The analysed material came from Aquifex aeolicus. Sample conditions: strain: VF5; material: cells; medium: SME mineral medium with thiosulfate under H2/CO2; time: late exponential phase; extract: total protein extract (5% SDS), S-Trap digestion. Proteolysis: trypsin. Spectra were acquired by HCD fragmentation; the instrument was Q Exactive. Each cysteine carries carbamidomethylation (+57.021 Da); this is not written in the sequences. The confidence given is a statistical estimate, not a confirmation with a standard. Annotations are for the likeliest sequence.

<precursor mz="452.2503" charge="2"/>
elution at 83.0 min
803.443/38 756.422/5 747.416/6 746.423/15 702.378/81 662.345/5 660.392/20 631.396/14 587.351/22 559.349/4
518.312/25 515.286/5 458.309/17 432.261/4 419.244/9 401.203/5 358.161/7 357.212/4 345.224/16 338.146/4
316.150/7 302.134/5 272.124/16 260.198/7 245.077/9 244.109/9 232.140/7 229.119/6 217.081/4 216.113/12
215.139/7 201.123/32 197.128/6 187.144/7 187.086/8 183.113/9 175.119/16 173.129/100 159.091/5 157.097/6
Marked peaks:
175.12: y1 +R
232.14: y2 +G
345.22: y3 +I
458.31: y4 +I
587.35: y5 +E
702.38: y6 +D
201.12: b2 +SL
316.15: b3 +D
183.11: b2-H2O
173.13: a2
217.08: DE-CO internal
229.12: LD internal
245.08: DE internal
358.16: LDE internal
Putative peptide: SLDEIIGR with an M+1 precursor (0.90)
Modified residues: none; Monoisotopic mass: 901.4869 Da